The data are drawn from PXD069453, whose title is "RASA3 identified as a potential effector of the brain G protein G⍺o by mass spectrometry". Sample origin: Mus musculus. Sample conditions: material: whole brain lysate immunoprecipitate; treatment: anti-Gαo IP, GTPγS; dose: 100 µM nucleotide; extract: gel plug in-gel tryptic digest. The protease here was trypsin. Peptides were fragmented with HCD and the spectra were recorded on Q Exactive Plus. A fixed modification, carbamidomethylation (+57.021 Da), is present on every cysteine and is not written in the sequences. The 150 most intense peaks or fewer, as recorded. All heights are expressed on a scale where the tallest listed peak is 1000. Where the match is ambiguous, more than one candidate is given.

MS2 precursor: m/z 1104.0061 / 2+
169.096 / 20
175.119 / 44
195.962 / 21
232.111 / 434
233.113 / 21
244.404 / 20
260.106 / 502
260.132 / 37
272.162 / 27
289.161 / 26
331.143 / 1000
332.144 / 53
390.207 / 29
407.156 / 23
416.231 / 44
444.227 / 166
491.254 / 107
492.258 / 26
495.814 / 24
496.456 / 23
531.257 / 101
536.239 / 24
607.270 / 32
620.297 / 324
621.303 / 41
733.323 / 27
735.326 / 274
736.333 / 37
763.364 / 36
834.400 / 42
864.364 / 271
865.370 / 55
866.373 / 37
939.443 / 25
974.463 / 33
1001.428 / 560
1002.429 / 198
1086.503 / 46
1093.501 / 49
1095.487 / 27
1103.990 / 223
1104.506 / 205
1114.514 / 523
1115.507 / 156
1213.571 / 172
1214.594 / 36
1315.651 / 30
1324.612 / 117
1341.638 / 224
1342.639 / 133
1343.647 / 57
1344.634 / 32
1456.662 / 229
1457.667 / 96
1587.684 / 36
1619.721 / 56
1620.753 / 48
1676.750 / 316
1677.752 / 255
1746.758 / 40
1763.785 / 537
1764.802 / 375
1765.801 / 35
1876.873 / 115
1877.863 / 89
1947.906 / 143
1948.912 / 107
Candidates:
- CVALSGYDQVLHEDETTNR [99%]
Calculated mass: 2205.9961 Da
Error: +0.7 ppm
Explained intensity: 88%
Cleavages seen: 17 of 18
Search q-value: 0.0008
Taxon: Mus musculus
Order not shown by the fragments: C1-V2
Ion assignments:
y1	175.119
a2	232.111
a2 iso1	233.113
b2	260.106
ALS internal	272.162
y2	289.161
b3	331.143
ETT internal	332.144
y3	390.207
YDQ internal	407.156
a4	416.231
b4	444.227
y4	491.254
y4 iso1	492.258
b5	531.257
y5	620.297
y5 iso1	621.303
b7-H2O	733.323
y6	735.326
y6 iso1	736.333
y7	864.364
y7 iso1	865.370
y7 iso2	866.373
y17++	974.463
y8	1001.428
y8 iso1	1002.429
b10	1093.501
p-NH3++	1095.487
y9	1114.514
y10	1213.571
y11-NH3	1324.612
y11	1341.638
y11 iso1	1342.639
y11 iso2	1343.647
y12	1456.662
y12 iso1	1457.667
b14	1587.684
y13	1619.721
y14	1676.750
y14 iso1	1677.752
y15-NH3	1746.758
y15	1763.785
y15 iso1	1764.802
y15 iso2	1765.801
y16	1876.873
y16 iso1	1877.863
y17	1947.906
y17 iso1	1948.912